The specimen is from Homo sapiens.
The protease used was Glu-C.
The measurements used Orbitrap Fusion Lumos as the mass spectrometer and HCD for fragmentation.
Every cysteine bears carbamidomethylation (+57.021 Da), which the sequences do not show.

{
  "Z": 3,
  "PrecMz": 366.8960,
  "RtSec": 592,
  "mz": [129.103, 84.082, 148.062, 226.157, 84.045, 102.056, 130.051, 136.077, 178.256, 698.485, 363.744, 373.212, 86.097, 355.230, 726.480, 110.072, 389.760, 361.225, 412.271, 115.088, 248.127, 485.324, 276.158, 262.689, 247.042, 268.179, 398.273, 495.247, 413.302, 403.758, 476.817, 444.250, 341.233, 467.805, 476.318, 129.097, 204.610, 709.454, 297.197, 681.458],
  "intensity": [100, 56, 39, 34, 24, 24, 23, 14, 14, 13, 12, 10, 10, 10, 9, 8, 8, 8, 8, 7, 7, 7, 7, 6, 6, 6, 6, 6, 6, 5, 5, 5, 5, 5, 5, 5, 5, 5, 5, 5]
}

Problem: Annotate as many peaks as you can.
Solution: y1 at 148.062, y2 at 276.158, y3 at 373.212, y4 at 444.250, b3 at 413.302, b6 at 726.480, b6++ at 363.744, b7++ at 412.271, b8++ at 476.318, y1-H2O at 130.051, b2-NH3 at 268.179, b4-NH3++ at 262.689, b6-NH3 at 709.454, b6-NH3++ at 355.230, b7-NH3++ at 403.758, b8-NH3++ at 467.805, a6 at 698.485, p-NH3+++ at 361.225, int(APK) at 297.197, E-H2O immonium at 84.045, K-NH3 immonium at 84.082, E immonium at 102.056, b8++ 13C at 476.817

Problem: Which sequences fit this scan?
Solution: KRKKNAPKE (99%)